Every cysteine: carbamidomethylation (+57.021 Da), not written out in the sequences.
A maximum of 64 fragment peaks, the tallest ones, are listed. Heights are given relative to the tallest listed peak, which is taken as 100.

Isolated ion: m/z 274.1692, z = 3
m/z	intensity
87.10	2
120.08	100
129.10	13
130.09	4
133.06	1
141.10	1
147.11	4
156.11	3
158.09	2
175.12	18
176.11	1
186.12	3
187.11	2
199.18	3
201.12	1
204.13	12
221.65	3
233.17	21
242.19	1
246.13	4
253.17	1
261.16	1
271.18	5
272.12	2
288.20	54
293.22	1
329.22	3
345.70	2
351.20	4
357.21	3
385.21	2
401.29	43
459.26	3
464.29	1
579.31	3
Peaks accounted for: 147.11 is y1, 204.13 is y2, 351.20 is y3, 176.11 is y3(2+), 464.29 is y4, 579.31 is y5, 242.19 is b2, 357.21 is b3, 129.10 is y1-H2O, 130.09 is y1-NH3, 186.12 is y2-H2O, 187.11 is y2-NH3, 345.70 is y6-NH3(2+), 329.22 is a3, 233.17 is int. LF-CO, 261.16 is int. LF, 120.08 is Imm-F
Assignment: LKDLFGK
Conf.: 0.99
Lower-ranked matches: nothing close
Mods: none | Calculated mass: 819.4854 Da | Precursor mass error: +0.4 ppm | Matched intensity: 55% | Observed mass: 819.486 Da

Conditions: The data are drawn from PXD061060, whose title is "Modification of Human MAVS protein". Organism of origin: Homo sapiens. Conditions of this sample: strain: HEK293; material: immunoprecipitated MAVS protein gel band; genotype: MAVS overexpression (plasmid transfection); time: 24 h after transfection; extract: MAVS immunoprecipitation, in-gel trypsin digest. The protein sample was treated with trypsin for digestion. Spectra from Orbitrap Exploris 480, fragmentation method HCD.